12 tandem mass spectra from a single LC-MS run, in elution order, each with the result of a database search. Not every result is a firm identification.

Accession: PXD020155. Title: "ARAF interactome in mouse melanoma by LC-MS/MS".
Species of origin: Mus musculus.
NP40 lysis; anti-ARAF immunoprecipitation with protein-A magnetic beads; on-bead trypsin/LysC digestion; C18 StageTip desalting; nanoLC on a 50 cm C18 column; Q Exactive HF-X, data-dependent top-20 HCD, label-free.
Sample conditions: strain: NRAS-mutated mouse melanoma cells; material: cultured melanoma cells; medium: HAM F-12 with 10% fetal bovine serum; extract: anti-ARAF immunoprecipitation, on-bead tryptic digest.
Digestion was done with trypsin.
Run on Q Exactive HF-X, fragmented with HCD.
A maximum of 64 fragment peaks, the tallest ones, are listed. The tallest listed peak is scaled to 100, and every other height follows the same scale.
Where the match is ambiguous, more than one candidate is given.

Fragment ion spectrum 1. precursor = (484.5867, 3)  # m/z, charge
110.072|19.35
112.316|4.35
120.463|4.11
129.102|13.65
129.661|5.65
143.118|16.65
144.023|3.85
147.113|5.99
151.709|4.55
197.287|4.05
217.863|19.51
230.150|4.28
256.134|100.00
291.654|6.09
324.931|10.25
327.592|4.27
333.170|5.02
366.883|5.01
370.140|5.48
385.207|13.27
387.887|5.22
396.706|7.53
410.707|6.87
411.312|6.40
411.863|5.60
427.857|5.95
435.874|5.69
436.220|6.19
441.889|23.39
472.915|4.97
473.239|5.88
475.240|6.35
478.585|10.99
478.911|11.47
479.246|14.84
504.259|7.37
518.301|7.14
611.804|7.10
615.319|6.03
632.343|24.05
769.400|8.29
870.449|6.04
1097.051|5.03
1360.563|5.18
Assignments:
147.113 → y1
518.301 → y4
632.343 → y5
769.400 → y6
385.207 → y6^2+
870.449 → y7
611.804 → y10^2+
230.150 → b2
291.654 → b5^2+
410.707 → b7^2+
129.102 → y1-18
615.319 → y5-17
333.170 → b6-18^2+
478.585 → prec-18^3+
478.911 → prec-17^3+
110.072 → imm. H
479.246 → prec-17^3+ 13C
Match: SK[Methyl]NHTTHNQSRK (0.85)
Chemical formula: C58H98N24O20 | Intensity explained: 37% | Observed mass: 1450.738 Da

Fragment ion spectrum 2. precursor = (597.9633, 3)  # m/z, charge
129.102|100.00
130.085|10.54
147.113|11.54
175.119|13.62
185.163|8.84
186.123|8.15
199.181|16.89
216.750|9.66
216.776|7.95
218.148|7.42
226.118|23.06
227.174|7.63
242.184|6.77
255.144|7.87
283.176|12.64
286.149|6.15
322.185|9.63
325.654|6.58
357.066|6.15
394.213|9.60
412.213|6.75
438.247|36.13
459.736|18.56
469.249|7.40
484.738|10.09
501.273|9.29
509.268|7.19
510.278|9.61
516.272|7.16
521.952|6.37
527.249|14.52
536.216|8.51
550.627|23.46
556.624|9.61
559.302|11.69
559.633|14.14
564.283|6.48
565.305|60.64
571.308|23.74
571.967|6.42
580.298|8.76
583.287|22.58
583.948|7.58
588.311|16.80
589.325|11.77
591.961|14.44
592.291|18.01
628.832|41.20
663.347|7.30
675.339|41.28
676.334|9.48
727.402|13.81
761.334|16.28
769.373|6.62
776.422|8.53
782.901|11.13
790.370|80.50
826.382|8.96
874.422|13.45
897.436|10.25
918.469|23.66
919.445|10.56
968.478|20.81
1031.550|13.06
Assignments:
175.119 → y1
501.273 → y4
588.311 → y5
675.339 → y6
790.370 → y7
918.469 → y8
459.736 → y8^2+
1031.550 → y9
516.272 → y9^2+
580.298 → y10^2+
628.832 → y11^2+
564.283 → y14^3+
536.216 → b4
761.334 → b6
874.422 → b7
255.144 → y2-17
286.149 → y5-17^2+
571.308 → y10-18^2+
438.247 → b4-98
663.347 → b6-98
510.278 → b9-98^2+
565.305 → prec-98^3+
591.961 → prec-18^3+
592.291 → prec-17^3+
226.118 → int PQ
242.184 → int LK
Match: TPRT[Phospho]PQLKDSSQTPR (0.65) or T[Phospho]PRTPQLKDSSQTPR (0.35)
Same sequence; the site is what is uncertain.
Species: Mus musculus | Observed mass: 1790.868 Da

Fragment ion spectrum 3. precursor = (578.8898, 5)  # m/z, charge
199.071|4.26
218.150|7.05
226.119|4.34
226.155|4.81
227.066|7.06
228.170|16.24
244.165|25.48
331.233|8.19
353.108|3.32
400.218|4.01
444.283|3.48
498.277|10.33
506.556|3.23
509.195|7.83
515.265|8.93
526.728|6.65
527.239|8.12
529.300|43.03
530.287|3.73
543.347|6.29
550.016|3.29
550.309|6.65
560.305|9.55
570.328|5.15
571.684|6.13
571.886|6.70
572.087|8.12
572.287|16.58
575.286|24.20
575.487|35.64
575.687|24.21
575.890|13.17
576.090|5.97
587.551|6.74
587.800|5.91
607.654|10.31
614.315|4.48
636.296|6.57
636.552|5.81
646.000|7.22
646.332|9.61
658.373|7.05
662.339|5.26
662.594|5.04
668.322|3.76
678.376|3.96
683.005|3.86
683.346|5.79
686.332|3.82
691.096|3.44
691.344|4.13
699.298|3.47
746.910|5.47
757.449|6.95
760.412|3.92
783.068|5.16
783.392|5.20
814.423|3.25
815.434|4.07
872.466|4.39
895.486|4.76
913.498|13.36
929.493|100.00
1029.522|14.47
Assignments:
218.150 → y2
331.233 → y3
560.305 → y5
760.412 → y7
1029.522 → y10
515.265 → y10^2+
678.376 → y13^2+
746.910 → y14^2+
498.277 → y14^3+
550.309 → y16^3+
699.298 → b7
227.066 → b2-18
575.286 → prec-18^5+
575.487 → prec-17^5+
575.687 → prec-17^5+ 13C
575.890 → prec-17^5+ 13C2
576.090 → prec-17^5+ 13C3
Match: EDGN[Deamidated]KPGKEDGNGVHVVKPGDTVNDIAK (0.40) or EDGNKPGKEDGN[Deamidated]GVHVVKPGDTVNDIAK (0.35)
Same sequence; the site is what is uncertain.
Observed mass: 2889.413 Da

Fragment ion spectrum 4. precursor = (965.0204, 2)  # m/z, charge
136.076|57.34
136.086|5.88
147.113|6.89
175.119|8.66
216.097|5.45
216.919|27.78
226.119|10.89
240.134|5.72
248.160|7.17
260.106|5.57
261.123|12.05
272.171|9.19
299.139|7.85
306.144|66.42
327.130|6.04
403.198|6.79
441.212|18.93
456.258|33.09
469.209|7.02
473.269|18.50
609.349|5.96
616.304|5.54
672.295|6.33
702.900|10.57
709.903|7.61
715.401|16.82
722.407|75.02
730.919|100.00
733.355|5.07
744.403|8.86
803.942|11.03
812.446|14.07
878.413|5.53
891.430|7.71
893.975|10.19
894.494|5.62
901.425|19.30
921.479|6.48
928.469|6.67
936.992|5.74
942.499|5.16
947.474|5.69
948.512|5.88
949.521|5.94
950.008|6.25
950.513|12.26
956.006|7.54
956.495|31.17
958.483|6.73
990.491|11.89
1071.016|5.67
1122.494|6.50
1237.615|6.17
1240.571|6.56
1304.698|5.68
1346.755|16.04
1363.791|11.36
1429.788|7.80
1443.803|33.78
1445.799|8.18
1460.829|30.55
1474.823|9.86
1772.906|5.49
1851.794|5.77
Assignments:
175.119 → y1
272.171 → y2
456.258 → y4
1363.791 → y12
1460.829 → y13
730.919 → y13^2+
812.446 → y14^2+
893.975 → y15^2+
306.144 → b3
469.209 → b4
878.413 → b8
609.349 → y5-17
1346.755 → y12-17
1443.803 → y13-17
722.407 → y13-17^2+
803.942 → y14-17^2+
441.212 → a4
956.006 → prec-18^2+
956.495 → prec-17^2+
216.097 → int SQ
261.123 → int YP
136.076 → imm. Y
Match: AAYYPPSQIAQLR[Methyl]PSPR (0.90)
Chemical formula: C88H137N25O24 | Intensity explained: 62% | Species: Mus musculus | Observed mass: 1928.026 Da

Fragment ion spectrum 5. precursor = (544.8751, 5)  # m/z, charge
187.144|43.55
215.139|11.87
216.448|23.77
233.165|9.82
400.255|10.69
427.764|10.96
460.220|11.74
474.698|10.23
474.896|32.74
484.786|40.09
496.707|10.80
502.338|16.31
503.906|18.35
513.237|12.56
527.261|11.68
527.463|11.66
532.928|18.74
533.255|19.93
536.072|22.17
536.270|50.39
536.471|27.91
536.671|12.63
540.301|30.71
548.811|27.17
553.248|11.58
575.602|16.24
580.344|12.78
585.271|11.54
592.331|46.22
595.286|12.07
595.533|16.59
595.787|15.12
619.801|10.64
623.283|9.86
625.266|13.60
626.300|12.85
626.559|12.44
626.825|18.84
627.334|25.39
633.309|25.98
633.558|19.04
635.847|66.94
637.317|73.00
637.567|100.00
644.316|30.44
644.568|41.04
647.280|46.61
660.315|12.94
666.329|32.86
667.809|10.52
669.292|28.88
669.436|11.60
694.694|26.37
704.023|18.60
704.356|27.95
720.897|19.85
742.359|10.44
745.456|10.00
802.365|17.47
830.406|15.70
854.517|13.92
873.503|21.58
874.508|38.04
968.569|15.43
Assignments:
400.255 → y4
669.436 → y6
854.517 → y8
427.764 → y8^2+
968.569 → y9
484.786 → y9^2+
548.811 → y10^2+
592.331 → y11^2+
635.847 → y12^2+
720.897 → y14^2+
669.292 → b12^2+
540.301 → y10-17^2+
627.334 → y12-17^2+
742.359 → b7-98
Match: S[Phospho]TARTENPVIMGLSSQNGQLRGPVK (0.60) or START[Phospho]ENPVIMGLSSQNGQLRGPVK (0.10) or ST[Phospho]ARTENPVIMGLSSQNGQLRGPVK (0.10)
Same sequence; the site is what is uncertain.
Species: Mus musculus | Observed mass: 2719.339 Da

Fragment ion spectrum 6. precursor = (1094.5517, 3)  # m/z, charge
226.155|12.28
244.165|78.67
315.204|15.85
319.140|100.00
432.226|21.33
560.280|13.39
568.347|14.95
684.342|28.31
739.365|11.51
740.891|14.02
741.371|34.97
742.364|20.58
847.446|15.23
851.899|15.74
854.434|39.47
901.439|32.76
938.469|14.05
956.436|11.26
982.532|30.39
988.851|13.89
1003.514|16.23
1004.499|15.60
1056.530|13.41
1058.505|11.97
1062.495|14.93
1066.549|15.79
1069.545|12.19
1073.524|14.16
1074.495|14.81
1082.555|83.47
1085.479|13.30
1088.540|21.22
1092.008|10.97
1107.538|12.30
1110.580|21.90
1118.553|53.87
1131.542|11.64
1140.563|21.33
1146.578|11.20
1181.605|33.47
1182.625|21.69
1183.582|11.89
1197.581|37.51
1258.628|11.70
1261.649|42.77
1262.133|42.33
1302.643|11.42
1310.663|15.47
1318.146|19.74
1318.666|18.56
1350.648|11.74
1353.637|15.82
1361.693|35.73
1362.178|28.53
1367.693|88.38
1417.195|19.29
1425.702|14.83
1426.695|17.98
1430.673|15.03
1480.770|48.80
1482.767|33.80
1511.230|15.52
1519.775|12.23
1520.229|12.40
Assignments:
244.165 → y2
315.204 → y3
854.434 → y8
982.532 → y9
1110.580 → y10
1181.605 → y11
1310.663 → y12
1367.693 → y13
684.342 → y13^2+
1480.770 → y14
740.891 → y14^2+
847.446 → y16^2+
1082.555 → y21^2+
1197.581 → y23^2+
1261.649 → y24^2+
1318.146 → y25^2+
1361.693 → y26^2+
1425.702 → y27^2+
1056.530 → y30^3+
319.140 → b3
432.226 → b4
560.280 → b5
1003.514 → b9
1118.553 → b10
1302.643 → b12
1430.673 → b13
851.899 → b16^2+
901.439 → b17^2+
226.155 → y2-18
1350.648 → y13-17
1131.542 → y22-17^2+
1417.195 → y27-17^2+
1262.133 → b24-18^2+
1511.230 → b29-17^2+
1088.540 → prec-18^3+
Match: NGFIQSLKDDPSQSANVLGEAQKLND[Dehydrated]SQAPK (0.55) or NGFIQSLKDDPSQSANVLGEAQKLNDS[Dehydrated]QAPK (0.30)
Same sequence; the site is what is uncertain.
Species: Staphylococcus aureus | Observed mass: 3280.633 Da

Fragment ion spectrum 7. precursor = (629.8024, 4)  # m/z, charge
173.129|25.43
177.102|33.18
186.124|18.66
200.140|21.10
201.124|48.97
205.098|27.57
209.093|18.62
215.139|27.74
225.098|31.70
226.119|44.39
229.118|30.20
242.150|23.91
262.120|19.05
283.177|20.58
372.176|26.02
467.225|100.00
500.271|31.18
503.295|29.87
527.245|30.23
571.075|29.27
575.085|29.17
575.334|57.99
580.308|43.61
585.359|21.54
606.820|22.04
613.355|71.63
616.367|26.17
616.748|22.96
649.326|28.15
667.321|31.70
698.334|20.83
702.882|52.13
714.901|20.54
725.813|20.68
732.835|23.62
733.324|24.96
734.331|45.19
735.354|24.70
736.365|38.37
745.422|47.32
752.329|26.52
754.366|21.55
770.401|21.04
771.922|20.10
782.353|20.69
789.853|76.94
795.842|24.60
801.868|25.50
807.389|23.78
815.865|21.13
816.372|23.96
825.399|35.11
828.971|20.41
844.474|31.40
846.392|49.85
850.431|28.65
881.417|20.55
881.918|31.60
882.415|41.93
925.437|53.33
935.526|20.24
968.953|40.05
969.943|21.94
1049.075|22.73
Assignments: nothing assigned
Match: unassigned
Observed mass: 2515.180 Da

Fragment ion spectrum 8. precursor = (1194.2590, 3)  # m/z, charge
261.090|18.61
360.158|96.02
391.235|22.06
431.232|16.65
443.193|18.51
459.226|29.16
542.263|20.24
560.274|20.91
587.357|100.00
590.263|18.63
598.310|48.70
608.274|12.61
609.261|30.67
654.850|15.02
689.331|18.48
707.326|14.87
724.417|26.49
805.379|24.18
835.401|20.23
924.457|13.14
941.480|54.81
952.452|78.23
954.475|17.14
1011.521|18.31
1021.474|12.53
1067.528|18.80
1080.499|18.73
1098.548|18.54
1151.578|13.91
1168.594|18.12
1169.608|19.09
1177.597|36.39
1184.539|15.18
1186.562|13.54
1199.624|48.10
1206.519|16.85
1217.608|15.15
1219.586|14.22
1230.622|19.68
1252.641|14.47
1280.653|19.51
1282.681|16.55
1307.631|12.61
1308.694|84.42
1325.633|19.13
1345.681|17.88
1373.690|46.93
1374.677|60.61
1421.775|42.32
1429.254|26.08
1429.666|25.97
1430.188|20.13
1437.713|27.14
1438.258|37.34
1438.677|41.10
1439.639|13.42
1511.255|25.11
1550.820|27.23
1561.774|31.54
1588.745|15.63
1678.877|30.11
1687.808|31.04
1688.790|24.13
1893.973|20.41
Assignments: nothing assigned
Match: no reliable match
Observed mass: 3579.755 Da

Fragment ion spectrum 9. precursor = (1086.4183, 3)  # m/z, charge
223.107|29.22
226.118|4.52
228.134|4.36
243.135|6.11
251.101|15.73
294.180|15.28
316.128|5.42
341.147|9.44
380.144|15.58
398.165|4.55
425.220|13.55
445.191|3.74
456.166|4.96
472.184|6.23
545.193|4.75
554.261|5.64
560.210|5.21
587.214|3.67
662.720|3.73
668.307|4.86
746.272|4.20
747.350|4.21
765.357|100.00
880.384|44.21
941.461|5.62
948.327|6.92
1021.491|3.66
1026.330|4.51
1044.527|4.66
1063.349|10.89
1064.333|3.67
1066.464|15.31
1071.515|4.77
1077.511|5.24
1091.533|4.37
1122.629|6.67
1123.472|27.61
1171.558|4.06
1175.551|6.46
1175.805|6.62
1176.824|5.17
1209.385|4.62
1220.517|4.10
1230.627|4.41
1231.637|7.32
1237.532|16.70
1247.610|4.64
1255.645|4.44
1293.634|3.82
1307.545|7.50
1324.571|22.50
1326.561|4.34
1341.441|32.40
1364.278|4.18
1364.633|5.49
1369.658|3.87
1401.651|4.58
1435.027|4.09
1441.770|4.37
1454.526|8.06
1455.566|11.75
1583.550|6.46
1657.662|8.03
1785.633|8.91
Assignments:
294.180 → y2
425.220 → y3
554.261 → y4
668.307 → y5
765.357 → y6
880.384 → y7
1066.464 → y8
1123.472 → y9
1237.532 → y10
1324.571 → y11
316.128 → b2
545.193 → b5
746.272 → b7
948.327 → b9
1063.349 → b10
1341.441 → b12
1454.526 → b13
1583.550 → b14
1785.633 → b16
747.350 → y6-18
1220.517 → y10-17
1307.545 → y11-17
1209.385 → b11-17
243.135 → int LE
341.147 → int PNE
445.191 → int DLES
472.184 → int PNEM
Match: WEGGDSNSDDYDLESDM[Oxidation]SNGWDPNEMFK picked at isotope +1 (0.99)
Chemical formula: C136H186N34O56S2 | Intensity explained: 63% | Species: Mus musculus | Observed mass: 3256.233 Da (M+1 peak)

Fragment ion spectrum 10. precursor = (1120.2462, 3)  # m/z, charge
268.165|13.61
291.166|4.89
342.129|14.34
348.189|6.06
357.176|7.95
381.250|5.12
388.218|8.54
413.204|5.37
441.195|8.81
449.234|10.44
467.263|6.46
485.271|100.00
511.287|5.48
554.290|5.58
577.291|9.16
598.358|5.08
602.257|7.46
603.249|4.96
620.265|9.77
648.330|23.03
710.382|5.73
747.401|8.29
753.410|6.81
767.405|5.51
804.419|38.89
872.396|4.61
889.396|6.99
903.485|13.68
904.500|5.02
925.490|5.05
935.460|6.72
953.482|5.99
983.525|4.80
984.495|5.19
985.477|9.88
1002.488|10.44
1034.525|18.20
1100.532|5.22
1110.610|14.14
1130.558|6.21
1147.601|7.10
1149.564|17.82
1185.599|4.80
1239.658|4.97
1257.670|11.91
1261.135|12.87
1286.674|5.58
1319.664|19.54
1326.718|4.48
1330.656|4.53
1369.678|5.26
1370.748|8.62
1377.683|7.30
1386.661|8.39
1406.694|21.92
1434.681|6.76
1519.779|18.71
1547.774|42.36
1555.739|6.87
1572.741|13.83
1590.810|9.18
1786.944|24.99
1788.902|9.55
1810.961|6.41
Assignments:
291.166 → y3
388.218 → y4
485.271 → y5
598.358 → y6
1110.610 → y11
1257.670 → y12
1370.748 → y13
1810.961 → y17
935.460 → b8
1034.525 → b9
1147.601 → b10
1377.683 → b12
1434.681 → b13
1547.774 → b14
467.263 → y5-18
1239.658 → y12-18
985.477 → b18-18^2+
1406.694 → a13
1519.779 → a14
268.165 → int GLP
342.129 → int PED
441.195 → int PEDV
Match: SLQYSRAEVLDDGLPEDVLFGNLDLLPPSGK picked at isotope +1 (0.90)
Chemical formula: C150H237N37O50 | Intensity explained: 47% | Species: Mus musculus | Observed mass: 3357.717 Da (M+1 peak)

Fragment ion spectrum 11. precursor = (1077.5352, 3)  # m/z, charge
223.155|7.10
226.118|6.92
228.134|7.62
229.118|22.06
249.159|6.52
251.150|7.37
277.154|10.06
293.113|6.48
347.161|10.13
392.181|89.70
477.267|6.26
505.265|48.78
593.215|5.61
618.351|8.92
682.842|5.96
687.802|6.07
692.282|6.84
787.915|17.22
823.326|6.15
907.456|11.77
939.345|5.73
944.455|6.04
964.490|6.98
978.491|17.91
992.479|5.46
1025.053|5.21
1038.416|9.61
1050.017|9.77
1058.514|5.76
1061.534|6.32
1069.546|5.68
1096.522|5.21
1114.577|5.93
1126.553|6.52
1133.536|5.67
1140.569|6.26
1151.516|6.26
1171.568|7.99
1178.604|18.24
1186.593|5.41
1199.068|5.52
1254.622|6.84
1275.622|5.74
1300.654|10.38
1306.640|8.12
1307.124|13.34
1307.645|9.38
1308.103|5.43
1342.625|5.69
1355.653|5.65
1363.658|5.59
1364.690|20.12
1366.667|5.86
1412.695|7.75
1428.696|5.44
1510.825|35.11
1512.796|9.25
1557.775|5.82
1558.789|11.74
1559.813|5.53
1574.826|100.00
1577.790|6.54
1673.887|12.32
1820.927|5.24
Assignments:
907.456 → y7
978.491 → y8
1178.604 → y10
1364.690 → y11
682.842 → y11^2+
1574.826 → y13
787.915 → y13^2+
1673.887 → y14
1199.068 → y20^2+
1557.775 → y26^2+
229.118 → b2
392.181 → b3
505.265 → b4
618.351 → b5
964.490 → b8
1510.825 → y13-64
477.267 → a4
249.159 → int LY-28
277.154 → int LY
Match: DLYLISQMDSDQFVPIWTVANM[Oxidation]EEIKK picked at isotope +1 (0.95)
Chemical formula: C145H225N33O46S2 | Intensity explained: 59% | Species: Mus musculus | Observed mass: 3229.584 Da (M+1 peak)

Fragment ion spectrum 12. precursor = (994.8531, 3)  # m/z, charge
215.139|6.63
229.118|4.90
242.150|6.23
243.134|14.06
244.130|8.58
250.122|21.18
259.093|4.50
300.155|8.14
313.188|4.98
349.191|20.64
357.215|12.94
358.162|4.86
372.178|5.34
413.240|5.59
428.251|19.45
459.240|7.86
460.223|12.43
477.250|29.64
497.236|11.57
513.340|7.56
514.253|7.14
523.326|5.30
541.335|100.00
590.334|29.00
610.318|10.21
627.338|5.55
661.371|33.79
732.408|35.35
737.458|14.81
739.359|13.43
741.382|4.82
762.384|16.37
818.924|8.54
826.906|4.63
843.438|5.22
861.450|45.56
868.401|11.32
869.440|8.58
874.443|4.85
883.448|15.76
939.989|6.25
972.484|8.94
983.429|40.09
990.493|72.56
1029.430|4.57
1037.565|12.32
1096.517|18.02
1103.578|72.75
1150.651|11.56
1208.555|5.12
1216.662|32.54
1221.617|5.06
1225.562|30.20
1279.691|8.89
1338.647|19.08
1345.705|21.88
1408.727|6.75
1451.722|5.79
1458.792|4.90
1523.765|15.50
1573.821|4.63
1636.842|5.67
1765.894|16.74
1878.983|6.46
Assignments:
250.122 → y2
349.191 → y3
477.250 → y4
590.334 → y5
661.371 → y6
732.408 → y7
861.450 → y8
990.493 → y9
1103.578 → y10
1216.662 → y11
1345.705 → y12
1458.792 → y13
1573.821 → y14
244.130 → b2
357.215 → b3
428.251 → b4
541.335 → b5
737.458 → b7
1037.565 → b10
1150.651 → b11
1279.691 → b12
1408.727 → b13
1523.765 → b14
762.384 → b14^2+
1636.842 → b15
818.924 → b15^2+
1765.894 → b16
883.448 → b16^2+
1878.983 → b17
939.989 → b17^2+
459.240 → y4-18
460.223 → y4-17
843.438 → y8-18
972.484 → y9-18
523.326 → b5-18
874.443 → b16-18^2+
513.340 → a5
215.139 → int EL-28
229.118 → int DL
242.150 → int LQ
243.134 → int EL
259.093 → int EE
300.155 → int DLA
313.188 → int ALQ
358.162 → int EDL
372.178 → int ELE
413.240 → int DLAL
497.236 → int PVGNE
610.318 → int PVGNEL
Match: KDLALPVGNELEEDLEILEEAALQVCK picked at isotope +1 (0.99)
Chemical formula: C130H217N31O46S | Intensity explained: 82% | Species: Mus musculus | Observed mass: 2981.537 Da (M+1 peak)